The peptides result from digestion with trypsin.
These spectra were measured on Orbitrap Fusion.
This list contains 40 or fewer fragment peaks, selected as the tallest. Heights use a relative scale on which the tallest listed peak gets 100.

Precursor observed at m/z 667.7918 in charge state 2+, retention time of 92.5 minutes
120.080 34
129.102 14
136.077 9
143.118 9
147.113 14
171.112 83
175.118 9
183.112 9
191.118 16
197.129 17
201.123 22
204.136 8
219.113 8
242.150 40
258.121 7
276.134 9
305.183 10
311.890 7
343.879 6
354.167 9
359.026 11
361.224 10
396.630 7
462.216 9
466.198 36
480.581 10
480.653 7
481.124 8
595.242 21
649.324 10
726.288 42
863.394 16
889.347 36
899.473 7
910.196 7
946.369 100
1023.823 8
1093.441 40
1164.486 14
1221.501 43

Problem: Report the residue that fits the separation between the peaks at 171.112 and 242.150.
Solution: The gap equals 71.038 and corresponds to alanine (A), which has a residue mass of 71.037.

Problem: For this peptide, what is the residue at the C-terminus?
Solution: Residue: lysine (K).

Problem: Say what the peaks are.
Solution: 147.113 (y1); 305.183 (y3); 466.198 (y4); 595.242 (y5); 726.288 (y6); 889.347 (y7); 946.369 (y8); 1093.441 (y9); 1164.486 (y10); 1221.501 (y11); 171.112 (b2); 242.150 (b3); 129.102 (y1-H2O); 201.123 (y2-NH3); 143.118 (a2); 191.118 (internal-AF-CO); 219.113 (internal-AF); 276.134 (internal-GAF); 120.080 (imm F); 136.077 (imm Y)

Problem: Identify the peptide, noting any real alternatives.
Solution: IGAFGYMEC[Carboxymethyl]SAK (99%)

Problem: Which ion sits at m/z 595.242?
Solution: The ion at m/z 595.242 is y5, corresponding to the last 5 residues (ECSAK), charge 1+.

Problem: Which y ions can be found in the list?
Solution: y1, y3, y4, y5, y6, y7, y8, y9, y10 and y11.